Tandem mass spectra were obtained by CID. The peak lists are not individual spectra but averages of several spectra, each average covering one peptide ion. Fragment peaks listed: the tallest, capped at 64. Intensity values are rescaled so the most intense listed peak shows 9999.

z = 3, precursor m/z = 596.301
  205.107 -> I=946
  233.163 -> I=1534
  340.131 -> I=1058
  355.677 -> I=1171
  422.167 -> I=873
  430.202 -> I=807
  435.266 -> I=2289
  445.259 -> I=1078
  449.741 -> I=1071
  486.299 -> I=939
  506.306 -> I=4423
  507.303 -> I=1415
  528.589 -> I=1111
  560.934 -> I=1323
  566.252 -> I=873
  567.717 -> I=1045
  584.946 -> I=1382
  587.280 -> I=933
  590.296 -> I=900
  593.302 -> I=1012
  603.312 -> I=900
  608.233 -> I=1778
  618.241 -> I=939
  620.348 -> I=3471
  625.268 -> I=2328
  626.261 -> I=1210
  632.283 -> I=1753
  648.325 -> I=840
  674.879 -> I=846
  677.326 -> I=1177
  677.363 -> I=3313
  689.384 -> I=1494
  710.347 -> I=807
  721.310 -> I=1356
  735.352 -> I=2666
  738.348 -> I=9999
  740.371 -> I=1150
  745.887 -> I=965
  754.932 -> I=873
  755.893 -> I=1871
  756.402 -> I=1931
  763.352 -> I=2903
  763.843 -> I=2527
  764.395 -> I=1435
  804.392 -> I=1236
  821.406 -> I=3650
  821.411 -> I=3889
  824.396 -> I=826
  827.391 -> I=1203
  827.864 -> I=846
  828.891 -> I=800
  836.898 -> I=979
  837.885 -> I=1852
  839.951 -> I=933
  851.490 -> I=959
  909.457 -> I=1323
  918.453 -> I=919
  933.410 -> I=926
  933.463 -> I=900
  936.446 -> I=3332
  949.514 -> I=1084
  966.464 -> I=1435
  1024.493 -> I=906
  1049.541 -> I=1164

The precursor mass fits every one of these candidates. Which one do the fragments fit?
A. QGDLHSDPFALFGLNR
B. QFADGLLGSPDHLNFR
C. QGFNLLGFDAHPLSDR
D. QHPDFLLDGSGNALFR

D; QHPDFLLDGSGNALFR. Match counts for b and y ions: 0 for A, 3 for B, 0 for C and 11 for D.

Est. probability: 0.99
Fragment matches: b6 (738.348), y4 (506.306), y8 (821.411), y15-NH3²⁺ (821.406), y5 (620.348), y9 (936.446), y6 (677.363), b5 (625.268), y3 (435.266), b5-NH3 (608.233), b12-H2O²⁺ (632.283), y7 (764.395), b8 (966.464), y4 iso1 (507.303), b6-NH3 (721.310), y8-NH3 (804.392), b5 iso1 (626.261), y10 (1049.541), y9-H2O (918.453), precursor-H2O³⁺ (590.296), y5-NH3 (603.312), a6 (710.347)